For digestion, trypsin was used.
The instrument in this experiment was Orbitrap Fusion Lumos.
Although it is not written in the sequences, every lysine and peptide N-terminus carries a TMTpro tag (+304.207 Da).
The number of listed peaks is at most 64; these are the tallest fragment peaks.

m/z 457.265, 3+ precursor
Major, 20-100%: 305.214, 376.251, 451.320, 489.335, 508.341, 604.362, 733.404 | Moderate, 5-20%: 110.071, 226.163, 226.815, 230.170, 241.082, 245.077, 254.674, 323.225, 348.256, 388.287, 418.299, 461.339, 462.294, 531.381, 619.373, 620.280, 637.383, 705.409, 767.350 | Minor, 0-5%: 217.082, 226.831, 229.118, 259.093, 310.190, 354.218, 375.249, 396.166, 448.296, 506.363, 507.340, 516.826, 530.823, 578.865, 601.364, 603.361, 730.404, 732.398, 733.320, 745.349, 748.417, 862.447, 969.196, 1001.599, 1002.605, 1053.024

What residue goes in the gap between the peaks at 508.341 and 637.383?
A difference of 129.042 is observed; it matches glutamate (E), residue mass 129.043.

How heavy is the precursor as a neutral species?
1368.773 Da, which is the difference m/z − 1.00728 multiplied by 3.

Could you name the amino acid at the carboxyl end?
K, lysine.

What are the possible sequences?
{"ALDEEGK": 0.95}

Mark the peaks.
y2 = 508.341, b3 = 604.362, b1 = 376.251, b4 = 733.404, b2 = 489.335, y1 = 451.320, tag ion = 305.214, y1(2+) = 226.163, y3 = 637.383, y2(2+) = 254.674, a4 = 705.409, y3-H2O = 619.373, a1 = 348.256, DE internal = 245.077, EE-H2O internal = 241.082, a2 = 461.339, DE-CO internal = 217.082, LD internal = 229.118, y3-H2O(2+) = 310.190, EE internal = 259.093, y4-H2O = 748.417, b5 = 862.447

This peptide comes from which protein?
Glutaredoxin (grxC, Q6MNE8), residues 85 to 91.

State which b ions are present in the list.
b1, b2, b3, b4 and b5.